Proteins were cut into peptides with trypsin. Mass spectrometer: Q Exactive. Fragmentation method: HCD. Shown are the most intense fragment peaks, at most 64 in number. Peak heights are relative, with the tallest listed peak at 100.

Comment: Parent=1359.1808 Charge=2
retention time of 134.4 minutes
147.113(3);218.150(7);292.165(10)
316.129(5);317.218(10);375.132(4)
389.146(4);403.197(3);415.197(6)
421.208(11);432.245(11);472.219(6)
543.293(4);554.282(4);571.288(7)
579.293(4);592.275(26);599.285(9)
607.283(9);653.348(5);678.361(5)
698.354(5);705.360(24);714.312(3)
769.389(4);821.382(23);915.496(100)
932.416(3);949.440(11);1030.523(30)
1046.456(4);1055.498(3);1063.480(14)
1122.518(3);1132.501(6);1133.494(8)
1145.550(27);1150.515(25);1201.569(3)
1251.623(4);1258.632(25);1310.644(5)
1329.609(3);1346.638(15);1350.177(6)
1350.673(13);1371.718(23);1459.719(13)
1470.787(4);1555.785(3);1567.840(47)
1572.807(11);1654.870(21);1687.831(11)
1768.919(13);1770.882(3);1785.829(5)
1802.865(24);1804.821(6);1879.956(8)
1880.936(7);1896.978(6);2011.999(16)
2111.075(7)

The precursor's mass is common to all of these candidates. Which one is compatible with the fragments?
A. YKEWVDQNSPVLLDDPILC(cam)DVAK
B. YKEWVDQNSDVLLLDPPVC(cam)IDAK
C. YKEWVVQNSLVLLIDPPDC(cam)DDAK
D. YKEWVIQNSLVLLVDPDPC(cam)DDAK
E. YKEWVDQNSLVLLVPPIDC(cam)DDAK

YKEWVDQNSPVLLDDPILC(cam)DVAK, choice A. Matched fragment ions of the b and y series: 30 for A, 16 for B, 7 for C, 8 for D and 16 for E.

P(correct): 0.99
Peaks accounted for:
147.11	y1
218.15	y2
292.17	b2
316.13	int(EW)
317.22	y3
375.13	int(C(cam)DV)
389.15	int(LC(cam)D)
403.20	b3-H2O
415.20	int(EWV)
421.21	b3
432.25	y4
543.29	int(KEWV)
579.29	a4
592.28	y5
599.29	int(PILC(cam)D)
607.28	b4
653.35	int(PVLLDD)
698.35	int(PILC(cam)DV)
705.36	y6
821.38	b6
915.50	y8
932.42	b7-NH3
949.44	b7
1030.52	y9
1046.46	b8-NH3
1063.48	b8
1122.52	a9
1132.50	b9-H2O
1133.49	b9-NH3
1145.55	y10
1150.52	b9
1258.63	y11
1329.61	b11-NH3
1346.64	b11
1350.18	parent-H2O^2+
1350.67	parent-NH3^2+
1371.72	y12
1459.72	b12
1470.79	y13
1555.79	b13-NH3
1567.84	y14
1572.81	b13
1654.87	y15
1687.83	b14
1768.92	y16
1785.83	b15-NH3
1802.87	b15
1879.96	y17-NH3
1896.98	y17
2012.00	y18
2111.08	y19